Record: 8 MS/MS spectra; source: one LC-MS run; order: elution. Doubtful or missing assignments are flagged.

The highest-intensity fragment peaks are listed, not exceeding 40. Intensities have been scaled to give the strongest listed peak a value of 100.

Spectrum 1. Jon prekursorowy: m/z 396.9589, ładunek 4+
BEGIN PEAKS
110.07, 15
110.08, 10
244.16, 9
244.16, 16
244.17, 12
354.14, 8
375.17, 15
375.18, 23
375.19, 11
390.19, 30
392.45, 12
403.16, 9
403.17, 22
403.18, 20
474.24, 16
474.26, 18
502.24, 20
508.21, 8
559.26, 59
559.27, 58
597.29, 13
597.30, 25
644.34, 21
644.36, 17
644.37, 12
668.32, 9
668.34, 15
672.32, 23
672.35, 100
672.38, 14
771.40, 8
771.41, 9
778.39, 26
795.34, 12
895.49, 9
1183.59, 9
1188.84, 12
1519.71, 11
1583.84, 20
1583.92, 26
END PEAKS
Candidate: unknown

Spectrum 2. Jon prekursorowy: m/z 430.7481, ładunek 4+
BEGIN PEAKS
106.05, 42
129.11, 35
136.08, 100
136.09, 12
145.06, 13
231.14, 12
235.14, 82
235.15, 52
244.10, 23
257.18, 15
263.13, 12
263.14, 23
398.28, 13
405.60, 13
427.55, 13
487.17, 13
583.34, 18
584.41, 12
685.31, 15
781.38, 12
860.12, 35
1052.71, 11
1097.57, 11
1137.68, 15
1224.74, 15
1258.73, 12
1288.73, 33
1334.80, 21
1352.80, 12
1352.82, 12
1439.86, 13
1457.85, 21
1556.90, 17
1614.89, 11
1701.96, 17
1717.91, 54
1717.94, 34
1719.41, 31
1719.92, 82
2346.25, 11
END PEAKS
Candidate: YVQDVKTGKVRAVIGS [60%]
What each peak is:
136.08: Y immonium
235.14: a2
106.05: y1
263.14: b2
1457.85: y14
1556.90: y15
1439.86: y14-H2O
145.06: y2-H2O

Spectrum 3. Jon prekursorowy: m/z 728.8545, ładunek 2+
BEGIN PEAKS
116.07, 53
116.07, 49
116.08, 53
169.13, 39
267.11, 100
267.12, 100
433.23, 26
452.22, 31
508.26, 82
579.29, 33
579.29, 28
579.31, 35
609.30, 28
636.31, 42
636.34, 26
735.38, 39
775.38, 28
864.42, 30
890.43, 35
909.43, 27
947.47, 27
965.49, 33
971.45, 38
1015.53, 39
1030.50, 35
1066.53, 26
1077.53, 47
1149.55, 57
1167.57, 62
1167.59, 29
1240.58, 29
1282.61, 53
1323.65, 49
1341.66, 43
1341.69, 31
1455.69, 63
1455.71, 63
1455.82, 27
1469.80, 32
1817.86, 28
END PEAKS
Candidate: VPTTSTTSATTTSTT [85%]
Explained intensity: 13%
Cleavages seen: 4 of 14
Source protein: Mucin-5AC (MUC5AC, P98088)
Organism: Homo sapiens
What each peak is:
1149.55: b12
169.13: a2
971.45: y10
1030.50: b11-H2O
775.38: b8
947.47: b10

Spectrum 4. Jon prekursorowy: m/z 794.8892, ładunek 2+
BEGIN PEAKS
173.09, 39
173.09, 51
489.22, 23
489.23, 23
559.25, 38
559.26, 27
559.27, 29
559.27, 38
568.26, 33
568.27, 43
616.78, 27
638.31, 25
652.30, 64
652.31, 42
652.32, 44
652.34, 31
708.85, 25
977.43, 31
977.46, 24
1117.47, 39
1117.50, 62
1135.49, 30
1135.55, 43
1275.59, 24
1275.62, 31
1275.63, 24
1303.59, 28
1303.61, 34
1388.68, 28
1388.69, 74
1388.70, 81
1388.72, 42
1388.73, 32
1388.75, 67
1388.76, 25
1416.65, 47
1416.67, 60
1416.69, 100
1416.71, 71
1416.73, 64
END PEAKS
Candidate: [-17.0265]-QGLEHRGSEASPALPG [90%]
Explained intensity: 35%
Cleavages seen: 5 of 15
Source protein: Tumor necrosis factor receptor superfamily member 13B (TNFRSF13B, O14836)
Organism: Homo sapiens
What each peak is:
1416.69: b14
1388.69: a14
652.30: b13(2+)
1117.50: b11-H2O
173.09: y2
1303.61: b13
568.26: b11(2+)
977.43: b9
1135.49: b11
616.78: b12(2+)
559.26: b11-H2O(2+)
708.85: b14(2+)
489.23: b9(2+)

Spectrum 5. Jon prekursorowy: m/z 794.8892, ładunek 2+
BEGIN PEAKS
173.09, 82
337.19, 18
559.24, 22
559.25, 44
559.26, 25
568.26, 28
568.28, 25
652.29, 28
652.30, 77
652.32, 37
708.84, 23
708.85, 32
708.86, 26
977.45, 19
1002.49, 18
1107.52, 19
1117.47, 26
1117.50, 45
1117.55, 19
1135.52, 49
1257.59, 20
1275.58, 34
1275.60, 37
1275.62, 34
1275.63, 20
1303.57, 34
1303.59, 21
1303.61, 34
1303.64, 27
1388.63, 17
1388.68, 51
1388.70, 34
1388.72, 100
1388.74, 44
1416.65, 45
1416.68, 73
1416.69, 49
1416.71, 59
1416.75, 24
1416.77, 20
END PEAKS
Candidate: [-17.0265]-QGLEHRGSEASPALPG [85%]
Explained intensity: 38%
Cleavages seen: 4 of 15
Source protein: Tumor necrosis factor receptor superfamily member 13B (TNFRSF13B, O14836)
Organism: Homo sapiens
What each peak is:
173.09: y2
652.30: b13(2+)
1416.69: b14
1135.52: b11
1117.50: b11-H2O
559.25: b11-H2O(2+)
1388.70: a14
1303.61: b13
1275.62: a13
708.85: b14(2+)
568.26: b11(2+)
1107.52: a11
977.45: b9

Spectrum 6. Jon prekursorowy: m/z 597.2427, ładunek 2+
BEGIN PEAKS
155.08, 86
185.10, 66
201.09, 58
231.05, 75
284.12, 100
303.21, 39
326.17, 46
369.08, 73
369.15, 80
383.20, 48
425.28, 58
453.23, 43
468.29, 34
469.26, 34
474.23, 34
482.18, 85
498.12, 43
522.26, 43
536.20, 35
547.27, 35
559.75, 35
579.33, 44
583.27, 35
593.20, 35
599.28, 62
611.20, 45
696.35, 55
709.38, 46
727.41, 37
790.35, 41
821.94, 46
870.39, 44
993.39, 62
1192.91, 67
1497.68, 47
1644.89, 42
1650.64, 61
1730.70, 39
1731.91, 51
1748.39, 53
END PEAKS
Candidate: unassigned

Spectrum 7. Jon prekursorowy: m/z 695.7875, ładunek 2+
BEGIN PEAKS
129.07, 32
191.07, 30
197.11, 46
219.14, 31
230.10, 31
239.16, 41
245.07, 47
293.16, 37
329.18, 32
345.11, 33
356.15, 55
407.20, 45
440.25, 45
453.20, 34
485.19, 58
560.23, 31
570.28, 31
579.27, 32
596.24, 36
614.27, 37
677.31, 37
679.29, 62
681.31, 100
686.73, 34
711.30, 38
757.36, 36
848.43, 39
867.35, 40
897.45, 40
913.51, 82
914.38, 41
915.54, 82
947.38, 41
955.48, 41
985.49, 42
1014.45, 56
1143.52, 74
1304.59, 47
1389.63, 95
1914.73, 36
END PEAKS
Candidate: unassigned

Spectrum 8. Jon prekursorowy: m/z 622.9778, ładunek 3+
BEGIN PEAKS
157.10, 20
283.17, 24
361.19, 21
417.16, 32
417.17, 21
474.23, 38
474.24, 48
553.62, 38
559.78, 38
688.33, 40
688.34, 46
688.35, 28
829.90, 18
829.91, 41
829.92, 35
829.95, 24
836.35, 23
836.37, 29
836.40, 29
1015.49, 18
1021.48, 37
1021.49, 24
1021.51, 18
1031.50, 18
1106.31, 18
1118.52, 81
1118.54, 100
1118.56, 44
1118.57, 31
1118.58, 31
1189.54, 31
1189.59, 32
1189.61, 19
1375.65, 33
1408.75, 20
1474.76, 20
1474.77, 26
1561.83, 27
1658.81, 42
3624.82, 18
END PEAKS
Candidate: VRENNSPALHIGSVSATD [35%]
What each peak is:
559.78: b10(2+)
1118.57: b10
688.35: b13(2+)
1561.83: b15
1474.77: b14

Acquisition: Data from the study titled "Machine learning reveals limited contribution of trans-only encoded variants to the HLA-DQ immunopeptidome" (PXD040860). Source organism: Homo sapiens. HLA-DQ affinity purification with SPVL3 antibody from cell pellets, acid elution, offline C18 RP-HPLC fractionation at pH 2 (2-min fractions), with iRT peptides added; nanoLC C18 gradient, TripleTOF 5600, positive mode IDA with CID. The sample: run type: fraction series; strain: IHW09043; material: HLA-homozygous B lymphoblastoid cells; medium: RPMI with 15% fetal bovine serum and sodium pyruvate; extract: HLA-DQ-bound peptides (SPVL3 antibody affinity eluate); fraction: RP-HPLC fraction 18. Was there a digestion step? No, the peptides were measured without protease treatment. Instrument | TripleTOF 5600.